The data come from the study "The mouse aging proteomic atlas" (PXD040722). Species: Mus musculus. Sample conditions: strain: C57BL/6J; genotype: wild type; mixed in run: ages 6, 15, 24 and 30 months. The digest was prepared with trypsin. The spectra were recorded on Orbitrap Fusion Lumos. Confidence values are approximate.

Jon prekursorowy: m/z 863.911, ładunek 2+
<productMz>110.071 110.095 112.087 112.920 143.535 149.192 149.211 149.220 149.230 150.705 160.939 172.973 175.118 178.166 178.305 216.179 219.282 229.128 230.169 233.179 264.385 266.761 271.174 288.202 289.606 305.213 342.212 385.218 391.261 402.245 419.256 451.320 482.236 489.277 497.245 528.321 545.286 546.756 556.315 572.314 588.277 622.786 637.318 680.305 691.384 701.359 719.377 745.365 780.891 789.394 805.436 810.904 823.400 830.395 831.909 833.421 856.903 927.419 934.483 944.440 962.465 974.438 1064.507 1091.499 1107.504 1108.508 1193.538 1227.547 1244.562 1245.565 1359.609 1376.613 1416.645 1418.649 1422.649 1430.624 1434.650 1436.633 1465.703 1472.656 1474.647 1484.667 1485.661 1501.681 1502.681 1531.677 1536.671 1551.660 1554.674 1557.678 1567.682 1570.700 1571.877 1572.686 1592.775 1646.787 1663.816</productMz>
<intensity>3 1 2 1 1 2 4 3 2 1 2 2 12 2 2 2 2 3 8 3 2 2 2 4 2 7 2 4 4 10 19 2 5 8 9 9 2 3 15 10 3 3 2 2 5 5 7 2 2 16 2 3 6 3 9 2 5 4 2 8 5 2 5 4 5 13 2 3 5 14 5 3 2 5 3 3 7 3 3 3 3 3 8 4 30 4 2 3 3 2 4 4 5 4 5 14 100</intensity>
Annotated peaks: [(175.12, "y1"), (288.20, "y2"), (402.25, "y3"), (489.28, "y4"), (419.26, "b1"), (556.32, "b2"), (719.38, "b3"), (833.42, "b4"), (962.47, "b5"), (1091.50, "b6"), (271.17, "y2-17"), (385.22, "y3-17"), (572.31, "y5-64"), (701.36, "y6-64"), (830.40, "y7-64"), (944.44, "y8-64"), (1107.50, "y9-64"), (1244.56, "y10-64"), (391.26, "a1"), (528.32, "a2"), (691.38, "a3"), (831.91, "precursor-64^2"), (110.07, "H immonium"), (112.09, "R-17 immonium"), (305.21, "whole tag")]
Candidates, best first:
1. (+304.21)-NHYNEEM(+15.99)SNLR - very high
Modifications: a TMTpro tag on the N-terminus and oxidation on M7
Calculated mass: 1725.8065 Da
Matched intensity: 30%
Backbone bonds with an ion: 10 of 10
Protein: Desmoplakin (Dsp, E9Q557)
Location: 1209-1219
Protein's organism: Mus musculus